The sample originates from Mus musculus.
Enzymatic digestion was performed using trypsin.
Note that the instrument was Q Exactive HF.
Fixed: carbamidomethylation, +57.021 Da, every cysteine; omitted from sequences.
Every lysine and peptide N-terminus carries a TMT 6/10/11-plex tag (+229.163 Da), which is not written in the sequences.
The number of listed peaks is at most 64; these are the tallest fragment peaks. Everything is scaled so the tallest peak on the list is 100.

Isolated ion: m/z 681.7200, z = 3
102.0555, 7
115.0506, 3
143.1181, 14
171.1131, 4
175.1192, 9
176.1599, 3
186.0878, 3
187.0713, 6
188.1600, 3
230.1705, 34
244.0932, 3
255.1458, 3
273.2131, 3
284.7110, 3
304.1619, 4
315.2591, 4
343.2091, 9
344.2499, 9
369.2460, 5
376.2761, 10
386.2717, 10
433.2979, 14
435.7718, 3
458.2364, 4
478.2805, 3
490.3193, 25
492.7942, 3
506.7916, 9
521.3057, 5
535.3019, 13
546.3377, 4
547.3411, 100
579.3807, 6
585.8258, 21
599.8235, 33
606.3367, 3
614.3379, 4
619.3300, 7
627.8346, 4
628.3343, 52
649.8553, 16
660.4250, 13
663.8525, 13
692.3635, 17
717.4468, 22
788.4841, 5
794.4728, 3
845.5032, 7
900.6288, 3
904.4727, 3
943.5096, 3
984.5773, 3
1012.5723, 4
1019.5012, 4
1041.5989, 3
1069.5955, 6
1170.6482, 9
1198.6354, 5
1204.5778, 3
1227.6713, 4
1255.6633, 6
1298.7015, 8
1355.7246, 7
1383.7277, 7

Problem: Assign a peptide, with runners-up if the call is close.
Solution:
1. RPITGGSGGGEGAGLGGGK (0.99)

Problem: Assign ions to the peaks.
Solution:
immonium E 102.06
internal-GG 115.05
internal-GL-CO 143.12
internal-GL 171.11
internal-GAG 186.09
internal-GE 187.07
cleaved tag 230.17
internal-GGE 244.09
y1 376.28
b1 386.27
y2 433.30
b8 2+ 478.28
y3 490.32
b9 2+ 506.79
b10 2+ 535.30
y4 547.34
b3-NH3 579.38
b11 2+ 599.82
b12-H2O 2+ 619.33
b12 2+ 628.33
y5 660.43
b13 2+ 663.85
b14 2+ 692.36
y6 717.45
y7 788.48
b6-NH3 794.47
y8 845.50
a9 984.58
b9 1012.57
a10 1041.60
b10 1069.60
a11 1170.65
b11 1198.64
a12 1227.67
b12 1255.66
a14 1355.72
b14 1383.73

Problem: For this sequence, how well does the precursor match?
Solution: theoretical_mz=681.7164; error=+5.2 ppm.

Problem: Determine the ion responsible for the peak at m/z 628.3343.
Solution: m/z 628.3343 is identified as b12 2+, representing the first 12 residues (RPITGGSGGGEG), charge 2+.